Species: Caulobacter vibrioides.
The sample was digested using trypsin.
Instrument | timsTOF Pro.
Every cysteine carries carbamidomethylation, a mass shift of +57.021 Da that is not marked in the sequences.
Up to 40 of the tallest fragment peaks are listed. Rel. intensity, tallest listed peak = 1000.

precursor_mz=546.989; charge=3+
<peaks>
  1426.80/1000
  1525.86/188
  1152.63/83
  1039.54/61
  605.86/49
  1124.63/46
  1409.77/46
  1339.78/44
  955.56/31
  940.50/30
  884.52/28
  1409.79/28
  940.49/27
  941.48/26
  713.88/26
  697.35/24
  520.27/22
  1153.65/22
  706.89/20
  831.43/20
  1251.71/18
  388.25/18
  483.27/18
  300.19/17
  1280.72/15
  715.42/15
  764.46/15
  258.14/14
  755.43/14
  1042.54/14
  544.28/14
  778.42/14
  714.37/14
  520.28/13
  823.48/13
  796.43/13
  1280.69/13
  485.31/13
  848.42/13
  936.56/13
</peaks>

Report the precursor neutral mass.
Computed: 1637.945 Da. Method: (m/z − 1.00728) × 3.

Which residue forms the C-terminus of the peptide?
K = lysine.

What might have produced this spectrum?
LVSEVRPQVSGVIQK
Est. probability: 99%
Lower-ranked matches: none

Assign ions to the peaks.
y3+: 388.25
y9+: 955.56
y11++: 605.86
y12+: 1339.78
y13+: 1426.80
y14+: 1525.86
b3+: 300.19
b11+: 1152.63
b12+: 1251.71
y2-NH3+: 258.14
y13-NH3+: 1409.77

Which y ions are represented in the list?
y3, y9, y11, y12, y13 and y14.